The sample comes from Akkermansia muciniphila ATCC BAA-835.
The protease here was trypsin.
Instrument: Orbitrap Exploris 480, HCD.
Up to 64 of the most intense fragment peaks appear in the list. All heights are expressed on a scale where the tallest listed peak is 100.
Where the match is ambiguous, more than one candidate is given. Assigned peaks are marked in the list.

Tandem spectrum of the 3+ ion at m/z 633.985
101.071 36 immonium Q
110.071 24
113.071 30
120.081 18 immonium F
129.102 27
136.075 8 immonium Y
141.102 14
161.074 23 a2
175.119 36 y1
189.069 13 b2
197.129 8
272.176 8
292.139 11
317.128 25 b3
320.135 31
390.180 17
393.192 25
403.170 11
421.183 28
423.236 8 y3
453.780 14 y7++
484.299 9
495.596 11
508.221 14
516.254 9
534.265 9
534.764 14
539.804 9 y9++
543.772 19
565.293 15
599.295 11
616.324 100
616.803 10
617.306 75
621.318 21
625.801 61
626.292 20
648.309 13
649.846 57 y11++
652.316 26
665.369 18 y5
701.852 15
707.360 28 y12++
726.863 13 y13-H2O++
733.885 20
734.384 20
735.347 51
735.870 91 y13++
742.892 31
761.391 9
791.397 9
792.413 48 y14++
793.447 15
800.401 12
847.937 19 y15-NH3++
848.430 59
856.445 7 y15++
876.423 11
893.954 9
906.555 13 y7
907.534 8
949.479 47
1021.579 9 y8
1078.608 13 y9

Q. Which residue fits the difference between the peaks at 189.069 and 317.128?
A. The residue matching the gap of 128.059 is glutamine (Q), residue mass 128.059.

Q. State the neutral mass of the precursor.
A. With 1.00728 as the proton mass, (m/z − 1.00728) × 3 = 1898.933 Da.

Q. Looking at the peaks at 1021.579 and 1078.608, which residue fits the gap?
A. Delta = 57.029; match: glycine (G) (residue mass 57.021).

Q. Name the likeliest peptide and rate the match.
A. GMQLGN[+0.9840]GYGDLKNKTFR (prob. 99%)